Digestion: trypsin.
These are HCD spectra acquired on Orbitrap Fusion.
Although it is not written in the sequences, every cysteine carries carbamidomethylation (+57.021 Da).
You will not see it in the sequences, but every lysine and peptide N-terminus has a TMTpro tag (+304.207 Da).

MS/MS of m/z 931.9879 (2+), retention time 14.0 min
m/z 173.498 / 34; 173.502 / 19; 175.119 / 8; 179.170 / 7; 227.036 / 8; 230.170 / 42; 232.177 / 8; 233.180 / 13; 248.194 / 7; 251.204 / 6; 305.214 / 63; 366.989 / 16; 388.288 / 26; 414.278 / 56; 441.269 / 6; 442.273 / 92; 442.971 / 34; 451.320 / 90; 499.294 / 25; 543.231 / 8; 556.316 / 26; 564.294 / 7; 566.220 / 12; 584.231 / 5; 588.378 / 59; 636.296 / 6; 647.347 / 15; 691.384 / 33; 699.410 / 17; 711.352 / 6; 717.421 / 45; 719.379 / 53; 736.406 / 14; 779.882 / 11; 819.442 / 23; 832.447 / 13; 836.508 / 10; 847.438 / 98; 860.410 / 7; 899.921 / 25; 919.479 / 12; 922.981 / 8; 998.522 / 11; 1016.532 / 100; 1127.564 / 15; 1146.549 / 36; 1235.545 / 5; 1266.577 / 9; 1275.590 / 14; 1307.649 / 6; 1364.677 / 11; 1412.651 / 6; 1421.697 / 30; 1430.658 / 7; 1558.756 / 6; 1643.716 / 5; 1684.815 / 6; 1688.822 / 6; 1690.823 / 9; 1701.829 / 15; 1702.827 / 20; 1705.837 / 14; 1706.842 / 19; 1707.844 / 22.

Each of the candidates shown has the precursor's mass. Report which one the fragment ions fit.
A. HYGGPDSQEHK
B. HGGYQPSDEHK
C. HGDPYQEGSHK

B

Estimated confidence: 99%
Ions assigned: 451.320 -> y1 | 588.378 -> y2 | 717.421 -> y3 | 832.447 -> y4 | 919.479 -> y5 | 1016.532 -> y6 | 1307.649 -> y8 | 1364.677 -> y9 | 1421.697 -> y10 | 711.352 -> y10²⁺ | 442.273 -> b1 | 499.294 -> b2 | 556.316 -> b3 | 719.379 -> b4 | 847.438 -> b5 | 1146.549 -> b8 | 1275.590 -> b9 | 1412.651 -> b10 | 699.410 -> y3-H2O | 998.522 -> y6-H2O | 1127.564 -> y7-NH3 | 414.278 -> a1 | 691.384 -> a4 | 819.442 -> a5 | 922.981 -> prec-H2O²⁺ | 566.220 -> internal-PSDEH | 305.214 -> tag ion